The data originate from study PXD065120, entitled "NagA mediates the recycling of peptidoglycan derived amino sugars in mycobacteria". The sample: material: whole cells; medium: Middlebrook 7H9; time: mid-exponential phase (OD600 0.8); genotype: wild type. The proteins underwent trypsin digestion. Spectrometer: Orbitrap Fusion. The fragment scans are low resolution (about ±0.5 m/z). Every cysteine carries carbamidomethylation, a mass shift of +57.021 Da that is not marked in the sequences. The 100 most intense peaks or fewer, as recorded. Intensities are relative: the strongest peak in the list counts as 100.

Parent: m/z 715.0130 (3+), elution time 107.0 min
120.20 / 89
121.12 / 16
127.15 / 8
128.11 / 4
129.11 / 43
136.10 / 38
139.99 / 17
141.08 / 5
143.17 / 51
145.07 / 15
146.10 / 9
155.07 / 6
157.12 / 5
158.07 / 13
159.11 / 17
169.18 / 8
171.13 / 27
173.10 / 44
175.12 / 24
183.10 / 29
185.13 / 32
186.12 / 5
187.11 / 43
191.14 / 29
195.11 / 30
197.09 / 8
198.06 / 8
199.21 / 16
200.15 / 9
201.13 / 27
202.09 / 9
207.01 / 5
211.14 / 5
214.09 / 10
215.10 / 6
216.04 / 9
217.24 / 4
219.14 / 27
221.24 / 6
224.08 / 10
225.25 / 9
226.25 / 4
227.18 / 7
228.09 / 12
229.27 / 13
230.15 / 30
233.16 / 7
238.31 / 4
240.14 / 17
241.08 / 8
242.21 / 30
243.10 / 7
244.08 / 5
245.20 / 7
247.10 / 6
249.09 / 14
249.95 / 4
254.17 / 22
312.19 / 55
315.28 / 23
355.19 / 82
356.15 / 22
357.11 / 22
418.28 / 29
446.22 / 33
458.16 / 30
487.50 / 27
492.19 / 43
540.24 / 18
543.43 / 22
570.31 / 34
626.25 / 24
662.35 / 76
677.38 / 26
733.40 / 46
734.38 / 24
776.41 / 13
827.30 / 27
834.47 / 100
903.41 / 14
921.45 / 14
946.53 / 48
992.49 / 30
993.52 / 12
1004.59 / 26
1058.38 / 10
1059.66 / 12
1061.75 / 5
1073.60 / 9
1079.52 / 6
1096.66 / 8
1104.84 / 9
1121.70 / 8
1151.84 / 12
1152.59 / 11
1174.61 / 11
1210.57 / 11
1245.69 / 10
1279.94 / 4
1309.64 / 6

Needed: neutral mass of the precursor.
It comes to 2142.017 Da, via (m/z − 1.00728) × 3.

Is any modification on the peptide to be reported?
None.

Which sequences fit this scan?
{"GGFDNLFFADLIGVYSDHR": 0.99}

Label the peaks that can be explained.
- 120.20: imm F
- 312.19: y2+
- 946.53: y8+
- 733.40: b7-H2O+ or b14++
- 136.10: imm Y
- 827.30: y14++
- 677.38: y5+
- 175.12: y1+
- 776.41: y6+
- 158.07: y1-NH3+
- 1059.66: y9+
- 1174.61: y10+
- 1245.69: y11+
- 214.09: y3++

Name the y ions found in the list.
y1, y2, y3, y5, y6, y8, y9, y10, y11 and y14.

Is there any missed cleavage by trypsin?
There are none.

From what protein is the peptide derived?
Monooxygenase (MSMEG_4083, A0QZM7), residues 50 to 68.